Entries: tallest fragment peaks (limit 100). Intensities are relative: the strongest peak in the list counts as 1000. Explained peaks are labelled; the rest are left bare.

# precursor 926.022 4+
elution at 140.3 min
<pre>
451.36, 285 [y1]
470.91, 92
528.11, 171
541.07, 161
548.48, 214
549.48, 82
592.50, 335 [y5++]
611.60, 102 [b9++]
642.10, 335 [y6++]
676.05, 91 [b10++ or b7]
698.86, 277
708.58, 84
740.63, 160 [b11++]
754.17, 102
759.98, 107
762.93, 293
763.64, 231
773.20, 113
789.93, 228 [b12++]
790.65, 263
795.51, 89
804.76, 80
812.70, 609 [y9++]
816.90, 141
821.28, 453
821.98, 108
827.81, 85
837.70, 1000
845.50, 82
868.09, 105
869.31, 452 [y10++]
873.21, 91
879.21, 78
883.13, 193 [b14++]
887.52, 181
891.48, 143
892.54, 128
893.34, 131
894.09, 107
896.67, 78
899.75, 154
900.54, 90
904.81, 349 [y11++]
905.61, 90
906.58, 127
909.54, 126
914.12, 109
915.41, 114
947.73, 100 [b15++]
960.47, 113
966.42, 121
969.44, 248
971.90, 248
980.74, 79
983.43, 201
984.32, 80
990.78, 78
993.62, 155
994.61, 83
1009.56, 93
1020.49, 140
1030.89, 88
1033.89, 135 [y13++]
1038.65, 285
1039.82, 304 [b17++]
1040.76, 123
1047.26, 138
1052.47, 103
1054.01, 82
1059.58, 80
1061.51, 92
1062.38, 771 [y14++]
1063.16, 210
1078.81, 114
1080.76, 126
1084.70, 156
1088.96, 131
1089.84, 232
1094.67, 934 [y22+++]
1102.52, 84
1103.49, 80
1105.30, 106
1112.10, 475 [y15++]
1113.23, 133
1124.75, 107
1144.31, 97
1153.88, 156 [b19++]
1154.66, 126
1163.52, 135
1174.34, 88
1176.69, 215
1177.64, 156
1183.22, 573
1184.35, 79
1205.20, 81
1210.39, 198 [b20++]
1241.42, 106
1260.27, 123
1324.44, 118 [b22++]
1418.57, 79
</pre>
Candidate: SGFEPASLK[TMTpro]EEVGEEAIVELVENGK[TMTpro]K[TMTpro]
Chance of being right: 99%
Close rivals: none in contention
Molecular formula: C146[13C]21H273N33[15N]6O53
Monoisotopic mass: 3700.0393 Da
Intensity explained: 34%
Backbone bonds with an ion: 14 of 25
From protein: Myosin-9 (MYH9, P35579)
Protein positions: 39-64
Stretches of unproven order: S1-E4, P5-K9, V18-E19, N23-K25

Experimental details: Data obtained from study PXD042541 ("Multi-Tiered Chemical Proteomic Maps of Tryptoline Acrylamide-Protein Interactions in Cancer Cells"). Sample: Homo sapiens. The sample: strain: Ramos; material: cells. For digestion, trypsin was used. Fragmentation type: CID. Fragment m/z values are accurate only to about 0.5.